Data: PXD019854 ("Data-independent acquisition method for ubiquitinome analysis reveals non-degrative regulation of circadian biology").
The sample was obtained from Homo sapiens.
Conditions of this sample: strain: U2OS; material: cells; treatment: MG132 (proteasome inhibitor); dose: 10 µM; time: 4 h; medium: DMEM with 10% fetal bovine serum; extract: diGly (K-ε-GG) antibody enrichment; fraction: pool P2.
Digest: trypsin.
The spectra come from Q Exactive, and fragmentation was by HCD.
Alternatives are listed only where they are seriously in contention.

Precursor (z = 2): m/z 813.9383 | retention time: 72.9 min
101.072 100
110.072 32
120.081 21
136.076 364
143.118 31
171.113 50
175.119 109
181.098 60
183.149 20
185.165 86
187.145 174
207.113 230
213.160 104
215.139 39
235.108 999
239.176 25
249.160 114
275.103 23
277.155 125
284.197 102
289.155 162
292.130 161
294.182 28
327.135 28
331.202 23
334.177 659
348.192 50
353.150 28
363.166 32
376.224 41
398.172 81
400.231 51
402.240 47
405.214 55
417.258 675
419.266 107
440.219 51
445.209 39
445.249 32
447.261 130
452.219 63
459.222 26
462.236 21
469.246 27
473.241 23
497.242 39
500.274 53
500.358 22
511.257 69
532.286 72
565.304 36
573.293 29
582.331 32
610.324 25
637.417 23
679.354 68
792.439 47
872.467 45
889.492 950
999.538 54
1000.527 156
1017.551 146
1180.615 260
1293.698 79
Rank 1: YAVLYQPLFDK(+114.04)R
How sure: secure, 99%
Modified residues: a diglycine remnant of ubiquitin on K11
Molecular formula: C77H115N19O20
Precursor error: +3.4 ppm
Share of listed intensity explained: 83%
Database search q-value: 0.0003
From protein: Nucleosome assembly protein 1-like 1 (NAP1L1, P55209)
Protein's organism: Homo sapiens
Ions assigned:
175.119	y1
417.258	y2
532.286	y3
679.354	y4
792.439	y5
889.492	y6
445.249	y6(2+)
1017.551	y7
1180.615	y8
1293.698	y9
235.108	b2
334.177	b3
447.261	b4
610.324	b5
400.231	y2-NH3
872.467	y6-NH3
999.538	y7-H2O
1000.527	y7-NH3
500.274	y7-H2O(2+)
207.113	a2
419.266	a4
582.331	a5
143.118	int. AV-CO
171.113	int. AV
185.165	int. VL-CO
213.160	int. VL
249.160	int. LY-CO
277.155	int. LY
284.197	int. AVL
292.130	int. YQ
376.224	int. VLY
405.214	int. LYQ
473.241	int. PLFD
101.072	imm. Q
120.081	imm. F
136.076	imm. Y